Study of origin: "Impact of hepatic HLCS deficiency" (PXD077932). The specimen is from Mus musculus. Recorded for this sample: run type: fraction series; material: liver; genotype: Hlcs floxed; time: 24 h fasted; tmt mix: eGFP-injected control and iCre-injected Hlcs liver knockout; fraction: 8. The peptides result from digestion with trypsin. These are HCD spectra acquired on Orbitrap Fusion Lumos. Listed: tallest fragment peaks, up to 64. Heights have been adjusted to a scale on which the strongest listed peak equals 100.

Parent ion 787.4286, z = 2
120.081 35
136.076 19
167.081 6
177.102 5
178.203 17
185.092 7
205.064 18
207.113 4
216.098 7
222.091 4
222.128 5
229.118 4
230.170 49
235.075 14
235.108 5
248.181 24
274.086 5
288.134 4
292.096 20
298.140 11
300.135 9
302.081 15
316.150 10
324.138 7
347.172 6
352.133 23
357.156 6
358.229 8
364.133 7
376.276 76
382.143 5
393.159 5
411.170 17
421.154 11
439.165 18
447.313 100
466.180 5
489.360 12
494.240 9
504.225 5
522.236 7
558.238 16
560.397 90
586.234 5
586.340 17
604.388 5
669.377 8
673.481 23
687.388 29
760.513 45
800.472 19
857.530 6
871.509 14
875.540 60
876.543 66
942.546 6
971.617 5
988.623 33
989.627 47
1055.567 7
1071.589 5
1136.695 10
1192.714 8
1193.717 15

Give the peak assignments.
y1+: 376.28
y2+: 447.31
y3+: 560.40
y4+: 673.48
y5+: 760.51
y6+: 875.54
y7+: 988.62
y9+: 1192.71
b2+: 235.11
b3+: 382.14
b4+: 439.17
b5+: 586.23
y6-H2O+: 857.53
b3-H2O+: 364.13
b4-H2O+: 421.15
b5-CH4SO+: 522.24
a2+: 207.11
a4+: 411.17
a5+: 558.24
internal-M[Oxidation]G: 205.06
internal-ID: 229.12
internal-SM[Oxidation]: 235.08
internal-SM[Oxidation]G-H2O: 274.09
internal-SM[Oxidation]G: 292.10
internal-IDS-H2O: 298.14
internal-IDS: 316.15
internal-M[Oxidation]GF: 352.13
imm(F): 120.08
tag ion: 230.17
y6+ iso1: 876.54

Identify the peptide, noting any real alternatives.
FSM[Oxidation]GFIDSIIAK[TMT6plex] (secure, 99%)

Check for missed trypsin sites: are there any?
Zero missed sites.

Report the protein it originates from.
ATP-binding cassette sub-family D member 3 (Abcd3, P55096), residues 311 to 322.